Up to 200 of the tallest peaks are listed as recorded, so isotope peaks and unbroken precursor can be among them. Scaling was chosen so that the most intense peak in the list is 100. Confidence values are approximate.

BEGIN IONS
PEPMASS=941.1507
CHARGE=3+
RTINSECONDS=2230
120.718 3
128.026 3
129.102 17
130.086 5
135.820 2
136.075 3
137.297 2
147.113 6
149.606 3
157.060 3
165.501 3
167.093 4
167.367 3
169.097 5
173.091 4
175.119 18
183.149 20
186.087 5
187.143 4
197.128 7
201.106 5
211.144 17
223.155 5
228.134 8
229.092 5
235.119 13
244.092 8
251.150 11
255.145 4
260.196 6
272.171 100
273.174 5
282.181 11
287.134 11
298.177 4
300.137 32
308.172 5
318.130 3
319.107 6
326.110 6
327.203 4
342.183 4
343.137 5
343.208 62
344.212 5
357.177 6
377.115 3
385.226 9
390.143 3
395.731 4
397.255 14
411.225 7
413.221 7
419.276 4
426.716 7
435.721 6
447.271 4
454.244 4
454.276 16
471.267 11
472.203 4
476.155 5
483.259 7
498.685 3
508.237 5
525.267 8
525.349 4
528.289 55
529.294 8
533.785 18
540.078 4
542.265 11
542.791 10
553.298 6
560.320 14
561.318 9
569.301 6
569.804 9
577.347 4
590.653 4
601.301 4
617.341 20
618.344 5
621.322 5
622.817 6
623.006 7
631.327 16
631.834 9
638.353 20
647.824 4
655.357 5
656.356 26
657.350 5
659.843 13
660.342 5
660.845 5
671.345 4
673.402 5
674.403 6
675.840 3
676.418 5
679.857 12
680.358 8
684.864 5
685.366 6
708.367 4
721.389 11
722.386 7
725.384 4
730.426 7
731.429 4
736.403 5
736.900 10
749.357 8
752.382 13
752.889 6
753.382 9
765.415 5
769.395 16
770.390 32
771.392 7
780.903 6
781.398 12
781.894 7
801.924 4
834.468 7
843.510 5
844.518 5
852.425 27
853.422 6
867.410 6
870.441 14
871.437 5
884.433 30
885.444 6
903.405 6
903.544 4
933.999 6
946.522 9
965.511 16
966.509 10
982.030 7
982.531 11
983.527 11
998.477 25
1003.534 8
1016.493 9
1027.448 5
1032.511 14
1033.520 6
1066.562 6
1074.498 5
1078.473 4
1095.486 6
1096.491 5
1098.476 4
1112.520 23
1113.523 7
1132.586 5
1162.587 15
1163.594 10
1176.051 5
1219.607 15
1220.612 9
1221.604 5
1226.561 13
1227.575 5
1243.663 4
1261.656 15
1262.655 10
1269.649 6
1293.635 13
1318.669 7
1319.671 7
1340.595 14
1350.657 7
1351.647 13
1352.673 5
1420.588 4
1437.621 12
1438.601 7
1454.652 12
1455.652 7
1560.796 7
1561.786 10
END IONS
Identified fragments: 147.113 is y1 +K, 260.196 is y2 +I, 454.276 is y3 +H(cam), 617.341 is y4 +Y, 730.426 is y5 +L, 843.510 is y6 +L, 1003.534 is y7 +C(cam), 1132.586 is y8 +E, 1219.607 is y9 +S, 1350.657 is y10 +M, 675.840 is y10^2, 1560.796 is y12 +PL, 780.903 is y12^2, 1016.493 is y16^2, 327.203 is b3 +KTP, 577.347 is b5 +HL, 676.418 is b6 +V, 395.731 is b7^2 +N, 903.544 is b8 +L, 1261.656 is b11 +NED, 631.327 is b11^2, 679.857 is b12^2 +P, 736.403 is b13^2 +L, 801.924 is b14^2 +M, 129.102 is y1-H2O, 130.086 is y1-NH3, 601.301 is y9-H2O^2, 560.320 is b5-NH3, 1243.663 is b11-H2O, 622.817 is b11-NH3^2, 671.345 is b12-NH3^2, 1176.051 is b20-NH3^2, 136.075 is imm Y, 618.344 is y4 iso1, 631.834 is b11^2 iso1, 680.358 is b12^2 iso1, 731.429 is y5 iso1, 844.518 is y6 iso1, 1220.612 is y9 iso1, 1262.655 is b11 iso1, 1561.786 is y12 iso1
Candidate sequences: {"KTPHLVNLNEDPLMSEC(cam)LLYH(cam)IK": 0.30}

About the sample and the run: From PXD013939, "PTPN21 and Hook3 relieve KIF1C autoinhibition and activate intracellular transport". Species of origin: Homo sapiens. Recorded for this sample: material: purified recombinant KIF1C-GFP; treatment: none (KIF1C alone); salt: 150 mM NaCl. The enzyme used for digestion was trypsin. The mass spectrometer used for acquisition was Orbitrap Fusion.